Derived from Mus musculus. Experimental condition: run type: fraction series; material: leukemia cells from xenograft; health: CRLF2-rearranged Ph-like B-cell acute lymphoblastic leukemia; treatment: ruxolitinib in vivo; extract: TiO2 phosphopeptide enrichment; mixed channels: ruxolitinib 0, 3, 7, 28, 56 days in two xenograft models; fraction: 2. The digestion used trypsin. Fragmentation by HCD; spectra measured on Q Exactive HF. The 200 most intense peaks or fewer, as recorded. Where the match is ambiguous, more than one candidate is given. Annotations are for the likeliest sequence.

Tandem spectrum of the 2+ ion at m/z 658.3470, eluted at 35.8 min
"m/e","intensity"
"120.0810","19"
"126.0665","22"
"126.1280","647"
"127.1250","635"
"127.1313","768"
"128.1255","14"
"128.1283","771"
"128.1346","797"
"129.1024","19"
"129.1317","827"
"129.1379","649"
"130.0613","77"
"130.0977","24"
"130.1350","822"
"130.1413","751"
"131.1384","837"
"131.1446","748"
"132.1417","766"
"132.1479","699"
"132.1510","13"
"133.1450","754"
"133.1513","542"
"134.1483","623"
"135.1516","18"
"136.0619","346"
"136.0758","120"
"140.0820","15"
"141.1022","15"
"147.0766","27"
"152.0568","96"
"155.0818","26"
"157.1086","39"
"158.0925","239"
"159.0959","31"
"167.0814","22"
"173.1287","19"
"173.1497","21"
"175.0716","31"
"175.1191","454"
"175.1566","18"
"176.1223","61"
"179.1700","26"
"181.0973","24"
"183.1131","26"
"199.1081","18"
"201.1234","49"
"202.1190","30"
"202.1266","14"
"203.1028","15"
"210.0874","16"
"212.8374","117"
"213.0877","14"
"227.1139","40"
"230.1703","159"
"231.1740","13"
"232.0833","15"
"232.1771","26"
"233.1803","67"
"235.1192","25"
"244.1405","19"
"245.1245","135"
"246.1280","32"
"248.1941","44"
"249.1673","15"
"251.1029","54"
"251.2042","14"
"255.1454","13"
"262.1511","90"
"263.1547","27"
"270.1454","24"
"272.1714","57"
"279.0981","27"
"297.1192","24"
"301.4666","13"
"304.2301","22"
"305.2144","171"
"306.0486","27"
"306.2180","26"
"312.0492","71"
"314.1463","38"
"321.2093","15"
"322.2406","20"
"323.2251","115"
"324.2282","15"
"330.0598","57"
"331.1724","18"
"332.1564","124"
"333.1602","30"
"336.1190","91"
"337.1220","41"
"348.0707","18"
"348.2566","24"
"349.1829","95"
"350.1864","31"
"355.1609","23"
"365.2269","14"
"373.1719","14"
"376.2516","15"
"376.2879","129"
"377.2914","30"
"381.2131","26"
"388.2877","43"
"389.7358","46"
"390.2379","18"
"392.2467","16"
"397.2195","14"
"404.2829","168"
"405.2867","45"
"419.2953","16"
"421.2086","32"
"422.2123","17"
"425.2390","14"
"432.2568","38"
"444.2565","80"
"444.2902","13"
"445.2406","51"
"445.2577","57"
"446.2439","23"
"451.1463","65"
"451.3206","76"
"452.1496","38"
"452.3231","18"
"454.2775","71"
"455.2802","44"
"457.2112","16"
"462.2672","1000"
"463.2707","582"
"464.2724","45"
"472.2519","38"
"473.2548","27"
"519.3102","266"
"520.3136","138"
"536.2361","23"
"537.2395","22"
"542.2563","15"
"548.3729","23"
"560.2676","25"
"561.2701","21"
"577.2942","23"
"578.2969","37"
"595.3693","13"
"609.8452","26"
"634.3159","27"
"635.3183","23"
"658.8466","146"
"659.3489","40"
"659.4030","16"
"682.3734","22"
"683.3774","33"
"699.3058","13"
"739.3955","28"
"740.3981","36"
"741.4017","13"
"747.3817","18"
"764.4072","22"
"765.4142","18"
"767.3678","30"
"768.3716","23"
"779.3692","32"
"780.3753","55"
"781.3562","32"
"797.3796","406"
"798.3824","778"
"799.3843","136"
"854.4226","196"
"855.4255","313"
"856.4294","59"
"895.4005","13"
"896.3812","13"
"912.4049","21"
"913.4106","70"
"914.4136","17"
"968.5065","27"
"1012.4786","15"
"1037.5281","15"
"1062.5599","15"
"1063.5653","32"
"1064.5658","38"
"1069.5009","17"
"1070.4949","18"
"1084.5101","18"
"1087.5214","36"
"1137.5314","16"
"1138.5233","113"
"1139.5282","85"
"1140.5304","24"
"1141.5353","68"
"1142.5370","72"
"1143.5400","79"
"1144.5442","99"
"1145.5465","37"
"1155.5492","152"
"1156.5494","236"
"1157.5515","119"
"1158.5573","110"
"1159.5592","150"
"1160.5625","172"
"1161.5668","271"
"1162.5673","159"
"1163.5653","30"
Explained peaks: 175.1191 y1 +R, 262.1511 y2 +S, 349.1829 y3 +S, 462.2672 y4 +I, 577.2942 y5 +D, 634.3159 y6 +G, 797.3796 y7 +Y, 912.4049 y8 +D, 404.2829 b1 +[TMTpro]-V, 519.3102 b2 +D, 682.3734 b3 +Y, 739.3955 b4 +G, 854.4226 b5 +D, 157.1086 y1-H2O, 158.0925 y1-NH3, 244.1405 y2-H2O, 245.1245 y2-NH3, 331.1724 y3-H2O, 332.1564 y3-NH3, 444.2565 y4-H2O, 445.2406 y4-NH3, 560.2676 y5-NH3, 779.3692 y7-H2O, 376.2879 a1, 147.0766 SS-CO internal, 173.1287 IS-CO internal, 175.0716 SS internal, 183.1131 IS-H2O internal, 201.1234 IS internal, 251.1029 DY-CO internal, 279.0981 DY internal, 336.1190 DYG internal, 373.1719 GDIS internal, 451.1463 DYGD internal, 136.0758 Imm-Y, 305.2144 whole tag, 126.1280 tag reporter, 127.1250 tag reporter, 127.1313 tag reporter, 128.1255 tag reporter, 128.1283 tag reporter, 128.1346 tag reporter, 129.1317 tag reporter, 129.1379 tag reporter, 130.1350 tag reporter, 130.1413 tag reporter, 131.1384 tag reporter, 131.1446 tag reporter, 132.1417 tag reporter, 132.1479 tag reporter, 132.1510 tag reporter, 133.1450 tag reporter, 133.1513 tag reporter, 134.1483 tag reporter, 135.1516 tag reporter, 159.0959 y1-NH3 13C, 176.1223 y1 13C, 202.1266 IS internal 13C, 246.1280 y2-NH3 13C, 263.1547 y2 13C, 306.2180 whole tag 13C, 333.1602 y3-NH3 13C, 337.1220 DYG internal 13C, 350.1864 y3 13C, 377.2914 a1 13C, 405.2867 b1 13C, 446.2439 y4-NH3 13C, 452.1496 DYGD internal 13C, 463.2707 y4 13C, 464.2724 y4 13C2, 520.3136 b2 13C, 635.3183 y6 13C
Interpretation: [TMTpro]-VDYGDISSR
Posterior probability: 99%
Close rivals: nothing close
PTMs: a TMTpro tag on the N-terminus | Theoretical neutral mass: 1314.6740 Da | Explained intensity: 71% | From protein: Polypeptide N-acetylgalactosaminyltransferase 1 (Galnt1, O08912) | Measured neutral mass: 1314.679 Da | Order not shown by the fragments: none